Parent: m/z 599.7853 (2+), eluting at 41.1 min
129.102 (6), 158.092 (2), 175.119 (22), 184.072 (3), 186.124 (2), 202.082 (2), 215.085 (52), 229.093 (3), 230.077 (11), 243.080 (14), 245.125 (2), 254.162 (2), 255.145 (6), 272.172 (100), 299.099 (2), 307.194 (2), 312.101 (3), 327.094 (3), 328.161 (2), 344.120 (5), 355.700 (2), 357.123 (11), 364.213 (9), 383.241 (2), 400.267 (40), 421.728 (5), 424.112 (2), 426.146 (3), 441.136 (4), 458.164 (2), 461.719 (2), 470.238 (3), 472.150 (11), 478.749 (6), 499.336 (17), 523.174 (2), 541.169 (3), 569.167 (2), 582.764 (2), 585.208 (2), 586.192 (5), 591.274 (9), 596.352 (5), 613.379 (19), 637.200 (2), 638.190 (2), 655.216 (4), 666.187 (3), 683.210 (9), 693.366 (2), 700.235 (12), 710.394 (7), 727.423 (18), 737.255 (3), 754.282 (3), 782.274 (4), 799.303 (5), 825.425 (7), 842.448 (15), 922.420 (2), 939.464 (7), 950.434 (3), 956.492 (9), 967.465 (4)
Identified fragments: 175.12: y1 +R, 272.17: y2 +P, 400.27: y3 +K, 499.34: y4 +V, 613.38: y5 +N, 307.19: y5²⁺, 727.42: y6 +N, 364.21: y6²⁺, 842.45: y7 +D, 421.73: y7²⁺, 956.49: y8 +N, 478.75: y8²⁺, 243.08: b2 +C[Pyro-carbamidomethyl]V, 357.12: b3 +N, 472.15: b4 +D, 586.19: b5 +N, 700.24: b6 +N, 799.30: b7 +V, 158.09: y1-NH3, 254.16: y2-H2O, 255.15: y2-NH3, 383.24: y3-NH3, 596.35: y5-NH3, 710.39: y6-NH3, 355.70: y6-NH3²⁺, 825.43: y7-NH3, 939.46: y8-NH3, 470.24: y8-NH3²⁺, 569.17: b5-NH3, 683.21: b6-NH3, 782.27: b7-NH3, 215.09: a2, 591.27: prec-NH3²⁺, 202.08: ND-CO internal, 229.09: NN internal, 230.08: ND internal, 328.16: NNV internal, 344.12: NDN internal, 458.16: NDNN internal
Shortlist:
1. C[Pyro-carbamidomethyl]VNDNNVKPR (75%)
Observed mass: 1197.556 Da

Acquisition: In terms of species, the sample is from Bombyx mori. Sample details: material: whole animal; time: egg, freshly laid (white); stage: egg. Digested with trypsin. The peptide ions were fragmented by HCD; the mass spectrometer was Orbitrap Exploris 480.